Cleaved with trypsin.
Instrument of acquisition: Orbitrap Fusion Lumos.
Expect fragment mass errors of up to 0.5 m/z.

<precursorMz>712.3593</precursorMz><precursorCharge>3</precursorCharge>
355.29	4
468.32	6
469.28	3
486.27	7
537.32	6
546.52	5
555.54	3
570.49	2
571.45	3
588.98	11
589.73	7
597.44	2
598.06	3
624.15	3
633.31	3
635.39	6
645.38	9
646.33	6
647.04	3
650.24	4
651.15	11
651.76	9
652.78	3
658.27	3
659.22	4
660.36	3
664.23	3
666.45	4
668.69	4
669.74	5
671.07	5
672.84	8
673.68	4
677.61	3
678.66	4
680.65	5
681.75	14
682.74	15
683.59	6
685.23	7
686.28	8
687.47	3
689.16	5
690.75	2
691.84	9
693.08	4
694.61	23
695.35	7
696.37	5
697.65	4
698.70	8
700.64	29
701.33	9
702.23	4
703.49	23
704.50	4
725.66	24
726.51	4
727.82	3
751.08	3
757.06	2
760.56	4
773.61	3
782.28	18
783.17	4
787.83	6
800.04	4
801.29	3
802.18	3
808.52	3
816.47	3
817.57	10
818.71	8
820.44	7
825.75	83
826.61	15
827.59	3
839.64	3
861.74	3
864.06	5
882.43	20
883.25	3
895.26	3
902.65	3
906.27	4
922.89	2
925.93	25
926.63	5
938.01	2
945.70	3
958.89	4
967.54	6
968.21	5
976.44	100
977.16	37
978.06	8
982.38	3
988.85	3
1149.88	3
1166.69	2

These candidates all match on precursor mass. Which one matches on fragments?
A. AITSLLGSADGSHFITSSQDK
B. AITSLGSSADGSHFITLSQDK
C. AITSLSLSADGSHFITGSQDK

C, sequence AITSLSLSADGSHFITGSQDK.

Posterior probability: 99%
Assigned peaks:
mz,ion
486.27,b5
588.98,y11++
635.39,y6
651.15,y19+++
681.75,y13++
686.28,b7
687.47,b7 M+1
694.61,b14++
725.66,y14++
782.28,y15++
825.75,y16++
925.93,y18++
976.44,y19++